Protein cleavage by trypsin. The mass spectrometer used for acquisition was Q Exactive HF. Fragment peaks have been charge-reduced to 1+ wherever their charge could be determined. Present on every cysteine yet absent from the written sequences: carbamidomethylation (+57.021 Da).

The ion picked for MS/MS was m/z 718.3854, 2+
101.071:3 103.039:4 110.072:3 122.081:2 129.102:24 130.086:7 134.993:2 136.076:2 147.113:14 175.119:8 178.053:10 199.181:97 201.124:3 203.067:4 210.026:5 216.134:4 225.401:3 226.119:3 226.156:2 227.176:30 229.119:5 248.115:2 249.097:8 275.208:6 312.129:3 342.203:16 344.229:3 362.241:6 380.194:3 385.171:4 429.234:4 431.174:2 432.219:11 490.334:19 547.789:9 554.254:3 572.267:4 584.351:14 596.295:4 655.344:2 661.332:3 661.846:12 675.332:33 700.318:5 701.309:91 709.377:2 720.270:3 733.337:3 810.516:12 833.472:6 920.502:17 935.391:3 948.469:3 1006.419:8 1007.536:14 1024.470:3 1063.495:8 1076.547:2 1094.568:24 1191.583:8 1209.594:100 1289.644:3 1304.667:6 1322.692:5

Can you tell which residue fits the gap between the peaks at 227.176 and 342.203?
It works out to 115.027, which fits aspartate (D) (residue mass 115.027).

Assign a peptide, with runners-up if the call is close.
IIDSSSDLDKSKK
Estimated probability: 99%
Other possibilities: none

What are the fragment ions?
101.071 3 n/a
103.039 4 n/a
110.072 3 n/a
122.081 2 n/a
129.102 24 y1-H2O
130.086 7 y1-NH3
134.993 2 n/a
136.076 2 n/a
147.113 14 y1
175.119 8 n/a
178.053 10 n/a
199.181 97 a2
201.124 3 int. ID-CO
203.067 4 int. DS
210.026 5 n/a
216.134 4 int. KS
225.401 3 n/a
226.119 3 n/a
226.156 2 n/a
227.176 30 b2
229.119 5 int. ID
248.115 2 n/a
249.097 8 n/a
275.208 6 y2
312.129 3 n/a
342.203 16 b3
344.229 3 y3-H2O
362.241 6 y3
380.194 3 n/a
385.171 4 n/a
429.234 4 b4
431.174 2 int. SDLD
432.219 11 n/a
490.334 19 y4
547.789 9 y10++
554.254 3 n/a
572.267 4 n/a
584.351 14 n/a
596.295 4 y11-H2O++
655.344 2 n/a
661.332 3 n/a
661.846 12 y12++
675.332 33 n/a
700.318 5 b7-H2O
701.309 91 n/a
709.377 2 precursor-H2O++
720.270 3 n/a
733.337 3 n/a
810.516 12 n/a
833.472 6 y7
920.502 17 y8
935.391 3 n/a
948.469 3 n/a
1006.419 8 n/a
1007.536 14 y9
1024.470 3 n/a
1063.495 8 n/a
1076.547 2 n/a
1094.568 24 y10
1191.583 8 y11-H2O
1209.594 100 y11
1289.644 3 n/a
1304.667 6 y12-H2O
1322.692 5 n/a